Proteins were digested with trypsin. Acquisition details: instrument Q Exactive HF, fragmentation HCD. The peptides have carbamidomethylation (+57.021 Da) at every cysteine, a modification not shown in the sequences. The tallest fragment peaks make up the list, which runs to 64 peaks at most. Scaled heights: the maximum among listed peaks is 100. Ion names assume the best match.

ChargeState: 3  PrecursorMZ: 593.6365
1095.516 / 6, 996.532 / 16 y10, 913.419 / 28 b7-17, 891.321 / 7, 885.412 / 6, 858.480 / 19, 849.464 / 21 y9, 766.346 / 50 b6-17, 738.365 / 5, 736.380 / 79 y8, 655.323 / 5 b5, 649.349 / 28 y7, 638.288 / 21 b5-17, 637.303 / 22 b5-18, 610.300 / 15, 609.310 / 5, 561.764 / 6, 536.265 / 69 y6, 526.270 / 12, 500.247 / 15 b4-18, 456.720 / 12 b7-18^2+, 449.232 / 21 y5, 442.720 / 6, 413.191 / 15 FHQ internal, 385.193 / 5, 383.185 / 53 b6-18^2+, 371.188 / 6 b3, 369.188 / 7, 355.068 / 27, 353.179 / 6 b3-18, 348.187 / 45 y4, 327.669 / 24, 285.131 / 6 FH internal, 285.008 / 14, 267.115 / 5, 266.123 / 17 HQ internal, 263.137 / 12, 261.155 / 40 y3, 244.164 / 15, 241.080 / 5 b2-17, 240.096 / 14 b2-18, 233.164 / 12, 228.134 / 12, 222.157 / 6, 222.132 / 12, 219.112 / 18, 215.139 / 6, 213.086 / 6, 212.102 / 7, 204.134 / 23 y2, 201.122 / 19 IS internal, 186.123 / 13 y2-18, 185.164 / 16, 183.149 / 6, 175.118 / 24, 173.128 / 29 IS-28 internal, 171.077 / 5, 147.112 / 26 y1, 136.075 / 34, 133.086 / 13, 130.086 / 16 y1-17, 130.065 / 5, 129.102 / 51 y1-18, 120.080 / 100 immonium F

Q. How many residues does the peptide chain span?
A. A total of 16 residues.

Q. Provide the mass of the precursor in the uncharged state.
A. From (m/z − 1.00728) × 3 we get 1777.888 Da.

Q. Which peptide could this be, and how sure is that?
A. QELFHQFISLSTSGGK
Posterior probability: 99%

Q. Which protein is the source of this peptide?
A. HEAT repeat-containing protein 1 (Heatr1, G3X9B1), residues 457 to 472.

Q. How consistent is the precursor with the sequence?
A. With a calculated m/z of 593.6406, the error comes to -6.9 ppm.

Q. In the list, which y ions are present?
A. y1, y2, y3, y4, y5, y6, y7, y8, y9 and y10.

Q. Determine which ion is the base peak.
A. The peak at m/z 120.080 comes from immonium F, that is, the immonium ion of phenylalanine.